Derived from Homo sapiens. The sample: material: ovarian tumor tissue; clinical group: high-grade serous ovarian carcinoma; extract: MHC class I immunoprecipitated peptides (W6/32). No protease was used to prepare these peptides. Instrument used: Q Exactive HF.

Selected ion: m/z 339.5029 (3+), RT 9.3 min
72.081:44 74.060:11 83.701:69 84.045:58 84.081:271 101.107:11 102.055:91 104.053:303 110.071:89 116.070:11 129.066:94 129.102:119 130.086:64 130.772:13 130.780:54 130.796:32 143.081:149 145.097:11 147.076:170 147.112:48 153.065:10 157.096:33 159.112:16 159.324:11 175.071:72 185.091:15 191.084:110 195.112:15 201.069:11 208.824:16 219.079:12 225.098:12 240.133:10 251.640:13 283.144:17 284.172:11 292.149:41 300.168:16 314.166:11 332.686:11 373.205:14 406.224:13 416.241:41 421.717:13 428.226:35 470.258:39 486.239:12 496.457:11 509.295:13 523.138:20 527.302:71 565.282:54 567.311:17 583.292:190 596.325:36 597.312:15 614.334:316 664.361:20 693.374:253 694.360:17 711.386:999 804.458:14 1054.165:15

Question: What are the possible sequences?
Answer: SSMPSSRHK
P(correct): 99%
Not ruled out: -

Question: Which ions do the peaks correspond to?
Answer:
- y1, 147.112
- y1++, 74.060
- y2, 284.172
- y4, 527.302
- y5, 614.334
- y6, 711.386
- y7++, 421.717
- b2, 175.071
- y1-H2O, 129.102
- y1-NH3, 130.086
- y4-H2O, 509.295
- y5-H2O, 596.325
- y5-NH3, 597.312
- y6-H2O, 693.374
- y6-NH3, 694.360
- a2, 147.076
- internal PS-CO, 157.096
- internal PS, 185.091
- internal SM-CO, 191.084
- internal SM-H2O, 201.069
- internal SM, 219.079
- internal PSSR, 428.226
- internal PSSRH, 565.282
- K-NH3 immonium, 84.081
- K immonium, 101.107
- M immonium, 104.053
- H immonium, 110.071
Likely co-fragmented peptide: KSHPPPPEK, charge 3, m/z 339.52; its peaks: y3 373.205, y4 470.258, y5 567.311, y6 664.361